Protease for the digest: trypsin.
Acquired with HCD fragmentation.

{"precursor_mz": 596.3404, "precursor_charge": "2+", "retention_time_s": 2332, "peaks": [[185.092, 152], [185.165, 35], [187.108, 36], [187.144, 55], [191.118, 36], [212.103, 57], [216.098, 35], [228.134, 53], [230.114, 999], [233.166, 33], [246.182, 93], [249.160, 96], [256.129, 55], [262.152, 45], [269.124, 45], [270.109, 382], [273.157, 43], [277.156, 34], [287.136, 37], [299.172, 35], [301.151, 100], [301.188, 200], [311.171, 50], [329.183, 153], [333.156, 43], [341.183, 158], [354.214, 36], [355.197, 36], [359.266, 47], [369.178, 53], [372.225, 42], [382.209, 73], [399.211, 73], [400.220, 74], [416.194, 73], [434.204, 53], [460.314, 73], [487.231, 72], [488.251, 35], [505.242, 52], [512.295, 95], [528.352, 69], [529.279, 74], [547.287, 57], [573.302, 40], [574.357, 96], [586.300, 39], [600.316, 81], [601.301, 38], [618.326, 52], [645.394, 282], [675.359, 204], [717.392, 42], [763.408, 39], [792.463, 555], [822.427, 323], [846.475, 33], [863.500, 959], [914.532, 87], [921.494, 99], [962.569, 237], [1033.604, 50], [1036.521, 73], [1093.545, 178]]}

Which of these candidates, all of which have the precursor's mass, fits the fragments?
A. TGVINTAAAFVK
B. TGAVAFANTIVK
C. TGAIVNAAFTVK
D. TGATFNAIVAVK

Which one? B, TGAVAFANTIVK. Counting the matched b and y ions gives 3 for A, 14 for B, 4 for C and 4 for D.

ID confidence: 0.99
Ion assignments:
212.103 b3-H2O
216.098 internal-NT
228.134 internal-GAV
230.114 b3
246.182 y2
269.124 internal-ANT-H2O
287.136 internal-ANT
299.172 internal-GAVA
301.188 a4
311.171 b4-H2O
329.183 b4
333.156 internal-FAN
359.266 y3
372.225 a5
382.209 b5-H2O
400.220 b5
434.204 internal-FANT
460.314 y4
529.279 b6-H2O
547.287 b6
574.357 y5
600.316 b7-H2O
618.326 b7
645.394 y6
792.463 y7
846.475 y8-NH3
863.500 y8
962.569 y9
1033.604 y10